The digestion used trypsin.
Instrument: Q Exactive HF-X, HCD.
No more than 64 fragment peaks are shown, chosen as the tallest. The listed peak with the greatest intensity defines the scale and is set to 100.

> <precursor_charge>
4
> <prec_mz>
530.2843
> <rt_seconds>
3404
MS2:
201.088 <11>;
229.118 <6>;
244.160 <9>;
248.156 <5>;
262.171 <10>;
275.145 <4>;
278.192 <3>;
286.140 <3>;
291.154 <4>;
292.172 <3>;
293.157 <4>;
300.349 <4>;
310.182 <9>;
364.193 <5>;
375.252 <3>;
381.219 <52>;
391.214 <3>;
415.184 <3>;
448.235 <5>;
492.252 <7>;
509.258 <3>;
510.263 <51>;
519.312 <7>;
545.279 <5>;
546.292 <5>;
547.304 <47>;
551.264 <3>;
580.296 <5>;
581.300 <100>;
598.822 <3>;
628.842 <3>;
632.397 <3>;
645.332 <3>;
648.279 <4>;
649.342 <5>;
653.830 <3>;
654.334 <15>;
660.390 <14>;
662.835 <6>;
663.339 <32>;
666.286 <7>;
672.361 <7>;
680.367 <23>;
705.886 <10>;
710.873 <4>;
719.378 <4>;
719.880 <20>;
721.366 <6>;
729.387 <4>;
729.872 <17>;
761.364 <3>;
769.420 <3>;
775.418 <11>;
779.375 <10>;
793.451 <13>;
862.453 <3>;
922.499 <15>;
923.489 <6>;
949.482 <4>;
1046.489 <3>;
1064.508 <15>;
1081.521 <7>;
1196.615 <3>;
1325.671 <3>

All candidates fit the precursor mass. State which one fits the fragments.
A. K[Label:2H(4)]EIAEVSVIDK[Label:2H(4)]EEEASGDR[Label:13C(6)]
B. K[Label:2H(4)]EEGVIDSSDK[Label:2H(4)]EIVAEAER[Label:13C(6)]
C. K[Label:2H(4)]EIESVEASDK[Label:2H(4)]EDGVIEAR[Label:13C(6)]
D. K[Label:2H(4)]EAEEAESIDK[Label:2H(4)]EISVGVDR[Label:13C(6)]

The peptide is K[Label:2H(4)]EEGVIDSSDK[Label:2H(4)]EIVAEAER[Label:13C(6)] (B). For the b and y ions, the match counts are 3 for A, 26 for B, 4 for C and 2 for D.

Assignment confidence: almost certain
Fragment matches:
int. AE	201.088
int. ID	229.118
b_2-H2O+	244.160
int. DK[Label:2H(4)]	248.156
b_2+	262.171
int. EGV	286.140
y_5++	291.154
y_2-H2O+	292.172
y_2-NH3+	293.157
y_2+	310.182
y_3-NH3+	364.193
int. K[Label:2H(4)]EI	375.252
y_3+	381.219
b_3+	391.214
int. EEGV	415.184
b_4+	448.235
y_4-H2O+	492.252
y_4+	510.263
a_5+	519.312
b_5+	547.304
y_5+	581.300
b_11++	598.822
y_11++	628.842
a_6+	632.397
b_12-H2O++	654.334
b_6+	660.390
b_12++	663.339
y_12++	672.361
y_6+	680.367
b_13-H2O++	710.873
b_13++	719.880
y_13-NH3++	721.366
y_13++	729.872
b_14++	769.420
b_7+	775.418
y_7+	793.451
b_8+	862.453
y_8+	922.499
b_9+	949.482
b_10-H2O+	1046.489
b_10+	1064.508
b_11+	1196.615
b_12+	1325.671